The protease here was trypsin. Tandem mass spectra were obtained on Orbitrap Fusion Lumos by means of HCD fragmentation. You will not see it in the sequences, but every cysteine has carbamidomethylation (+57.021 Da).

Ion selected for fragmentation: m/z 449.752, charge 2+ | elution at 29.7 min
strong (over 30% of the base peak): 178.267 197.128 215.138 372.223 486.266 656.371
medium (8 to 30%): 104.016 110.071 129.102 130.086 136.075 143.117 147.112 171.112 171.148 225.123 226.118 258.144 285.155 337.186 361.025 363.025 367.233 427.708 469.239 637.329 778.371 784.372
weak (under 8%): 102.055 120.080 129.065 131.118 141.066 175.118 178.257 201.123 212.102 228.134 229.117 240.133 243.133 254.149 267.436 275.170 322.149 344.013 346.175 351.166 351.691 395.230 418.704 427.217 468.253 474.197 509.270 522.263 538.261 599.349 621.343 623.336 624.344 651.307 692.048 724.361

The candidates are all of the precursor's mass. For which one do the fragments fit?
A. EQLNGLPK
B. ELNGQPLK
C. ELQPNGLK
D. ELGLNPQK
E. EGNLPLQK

D, sequence ELGLNPQK.

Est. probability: 99%
Assignments:
y_6: 656.371
y_3: 372.223
a_2: 215.138
y_4: 486.266
int LG-CO: 143.117
b_2-H2O: 225.123
y_1-H2O: 129.102
int PQ: 226.118
y_1: 147.112
int LG: 171.112
int GLN: 285.155
y_1-NH3: 130.086
y_4-NH3: 469.239
y_2-NH3: 258.144
int LN: 228.134
y_5: 599.349
b_2: 243.133
b_5-H2O: 509.270
y_2: 275.170
a_1: 102.055
b_4-H2O: 395.230
y_4-H2O: 468.253
int NP: 212.102